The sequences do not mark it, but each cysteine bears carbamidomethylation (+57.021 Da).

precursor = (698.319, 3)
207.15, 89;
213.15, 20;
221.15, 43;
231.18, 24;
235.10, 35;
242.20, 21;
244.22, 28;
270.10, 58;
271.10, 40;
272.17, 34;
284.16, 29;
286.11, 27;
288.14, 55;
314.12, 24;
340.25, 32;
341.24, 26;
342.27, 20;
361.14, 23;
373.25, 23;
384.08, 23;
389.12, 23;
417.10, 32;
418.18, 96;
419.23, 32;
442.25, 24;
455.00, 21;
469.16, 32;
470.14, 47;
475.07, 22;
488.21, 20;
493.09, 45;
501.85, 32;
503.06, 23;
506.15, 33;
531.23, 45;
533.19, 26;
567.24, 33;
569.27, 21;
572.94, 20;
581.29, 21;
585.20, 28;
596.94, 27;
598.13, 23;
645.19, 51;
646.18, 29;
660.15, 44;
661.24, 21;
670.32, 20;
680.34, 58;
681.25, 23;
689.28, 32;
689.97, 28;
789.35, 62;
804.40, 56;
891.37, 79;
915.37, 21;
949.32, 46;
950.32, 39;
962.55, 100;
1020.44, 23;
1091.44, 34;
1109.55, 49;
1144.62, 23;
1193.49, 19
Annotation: 361.14 = y2 +WR; 418.18 = y3 +G; 531.23 = y4 +L; 660.15 = y5 +E; 789.35 = y6 +E; 949.32 = y7 +C; 475.07 = y7^2; 1020.44 = y8 +A; 1091.44 = y9 +A; 596.94 = y10^2 +T; 286.11 = b3 +IGD; 501.85 = b10^2; 1144.62 = b12 +AA; 572.94 = b12^2; 442.25 = b9-18^2; 419.23 = y3 iso1; 661.24 = y5 iso1
Suggested sequence: IGDPASCSLTAACEELGWR - very strong
Molecular formula: C87H137N25O31S2 | Intensity explained: 27% | Bond coverage: 10 of 18 | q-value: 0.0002 | Source protein: Nitric oxide synthase oxygenase (nos, O34453) | Location: 143-161 | Protein's organism: Bacillus subtilis

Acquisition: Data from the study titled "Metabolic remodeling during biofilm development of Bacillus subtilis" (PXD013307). Sample: Bacillus subtilis subsp. subtilis NCIB 3610 = ATCC 6051 = DSM 10. The sample: strain: NCIB 3610; material: pellicle biofilm cells; time: 28 h. Proteins were proteolysed with trypsin. Fragmentation technique: HCD. Fragment m/z values are accurate only to about 0.5.